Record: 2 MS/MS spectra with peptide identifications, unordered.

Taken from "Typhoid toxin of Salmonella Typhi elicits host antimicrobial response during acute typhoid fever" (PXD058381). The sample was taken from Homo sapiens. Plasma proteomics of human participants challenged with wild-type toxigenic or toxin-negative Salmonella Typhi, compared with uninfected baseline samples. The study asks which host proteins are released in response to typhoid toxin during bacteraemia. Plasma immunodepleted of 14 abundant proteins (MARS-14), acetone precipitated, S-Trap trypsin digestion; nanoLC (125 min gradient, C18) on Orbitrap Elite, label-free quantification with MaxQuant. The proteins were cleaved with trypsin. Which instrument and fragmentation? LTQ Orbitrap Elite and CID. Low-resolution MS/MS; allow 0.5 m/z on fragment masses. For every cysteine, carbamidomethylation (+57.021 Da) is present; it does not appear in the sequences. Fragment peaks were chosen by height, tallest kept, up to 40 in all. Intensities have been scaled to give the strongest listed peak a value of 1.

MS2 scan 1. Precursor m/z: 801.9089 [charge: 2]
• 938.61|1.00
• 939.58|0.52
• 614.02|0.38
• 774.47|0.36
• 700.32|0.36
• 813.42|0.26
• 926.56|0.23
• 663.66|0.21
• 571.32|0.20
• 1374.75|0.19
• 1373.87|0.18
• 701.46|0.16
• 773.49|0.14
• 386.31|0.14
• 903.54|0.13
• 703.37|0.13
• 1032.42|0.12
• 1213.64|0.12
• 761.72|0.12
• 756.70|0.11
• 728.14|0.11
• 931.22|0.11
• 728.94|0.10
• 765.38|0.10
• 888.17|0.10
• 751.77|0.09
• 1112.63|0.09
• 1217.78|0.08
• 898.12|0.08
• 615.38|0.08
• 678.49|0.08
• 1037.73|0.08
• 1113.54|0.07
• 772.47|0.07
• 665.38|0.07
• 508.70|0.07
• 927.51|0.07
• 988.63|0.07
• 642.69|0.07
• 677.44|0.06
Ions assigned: 386.31 (y3), 571.32 (y5), 700.32 (y6), 813.42 (y7), 926.56 (y8), 1112.63 (y9), 1213.64 (y10), 1373.87 (y11), 677.44 (b5), 903.54 (b7), 1032.42 (b8), 678.49 (y11-H2O++), 772.47 (b6-H2O), 701.46 (y6 13C), 927.51 (y8 13C), 1113.54 (y9 13C), 1374.75 (y11 13C)
Best candidate: TKCTWLIEGQPNR
Match confidence: 99%
Modified residues: only the fixed ones; Calculated monoisotopic mass: 1601.7984 Da; Mass error: +3.0 ppm; Protein: Attractin (ATRN, O75882)

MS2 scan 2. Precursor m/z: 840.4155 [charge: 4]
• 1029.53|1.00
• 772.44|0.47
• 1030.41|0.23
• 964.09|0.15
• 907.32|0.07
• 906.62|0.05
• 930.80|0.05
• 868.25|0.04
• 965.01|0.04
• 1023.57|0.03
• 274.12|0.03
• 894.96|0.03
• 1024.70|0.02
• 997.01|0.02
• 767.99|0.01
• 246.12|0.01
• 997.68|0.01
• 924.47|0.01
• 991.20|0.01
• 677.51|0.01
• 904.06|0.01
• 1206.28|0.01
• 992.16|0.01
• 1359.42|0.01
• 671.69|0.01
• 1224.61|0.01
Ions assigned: 906.62 (y24+++), 964.09 (y26+++), 1029.53 (y28+++ or b28+++)
Best candidate: CLPVTAPENGKIVSSAMEPDREYHFGQAVR
Match confidence: 90%
Modified residues: only the fixed ones; Calculated monoisotopic mass: 3357.6234 Da; Mass error: +2.8 ppm; Protein: Complement factor H (CFH, P08603)